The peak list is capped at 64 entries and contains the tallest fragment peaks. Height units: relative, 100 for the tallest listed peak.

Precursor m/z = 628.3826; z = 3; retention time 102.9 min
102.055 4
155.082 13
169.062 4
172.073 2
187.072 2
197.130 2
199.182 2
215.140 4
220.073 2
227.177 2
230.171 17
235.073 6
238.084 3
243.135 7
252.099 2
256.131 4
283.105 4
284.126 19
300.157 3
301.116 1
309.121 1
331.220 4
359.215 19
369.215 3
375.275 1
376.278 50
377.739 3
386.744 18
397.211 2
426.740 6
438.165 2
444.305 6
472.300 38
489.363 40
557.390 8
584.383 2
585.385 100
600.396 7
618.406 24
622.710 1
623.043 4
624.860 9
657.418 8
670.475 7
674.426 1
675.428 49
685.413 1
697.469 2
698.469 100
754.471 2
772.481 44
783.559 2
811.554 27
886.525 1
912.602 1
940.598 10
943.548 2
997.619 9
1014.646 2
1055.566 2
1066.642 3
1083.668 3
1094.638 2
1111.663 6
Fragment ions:
376.278: y1
489.363: y2
618.406: y3
675.428: y4
772.481: y5
386.744: y5++
886.525: y6
943.548: y7
359.215: b1
472.300: b2
585.385: b3
698.469: b4
811.554: b5
940.598: b6
997.619: b7
1111.663: b8
600.396: y3-H2O
657.418: y4-H2O
754.471: y5-H2O
377.739: y5-H2O++
1055.566: y8-NH3
1094.638: b8-NH3
331.220: a1
444.305: a2
557.390: a3
670.475: a4
783.559: a5
912.602: a6
1083.668: a8
622.710: p-NH3+++
155.082: int(PG)
169.062: int(EG-H2O)
172.073: int(GN)
187.072: int(EG)
199.182: int(LL-CO)
215.140: int(IE-CO)
227.177: int(LL)
243.135: int(IE)
283.105: int(EGN-H2O)
284.126: int(PGE)
300.157: int(IEG)
301.116: int(EGN)
397.211: int(PGEI)
102.055: E immonium
230.171: tag ion
Best hit: [TMT6plex]-ELLIIEGNPGEIK[TMT6plex], very high
Modifications: a TMT 6/10/11-plex tag on the N-terminus and a TMT 6/10/11-plex tag on K13 | Monoisotopic mass: 1882.1181 Da | Explained intensity: 92% | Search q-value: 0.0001 | Neutral mass: 1882.126 Da

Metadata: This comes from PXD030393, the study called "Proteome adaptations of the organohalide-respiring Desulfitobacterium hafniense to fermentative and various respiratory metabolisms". The specimen is from Desulfitobacterium hafniense DCB-2. Experimental condition: strain: DCB-2; material: cells; extract: OFF-Gel peptide fraction; fraction: 01. Digestion: trypsin. The measurements used Orbitrap Fusion Lumos as the mass spectrometer and HCD for fragmentation.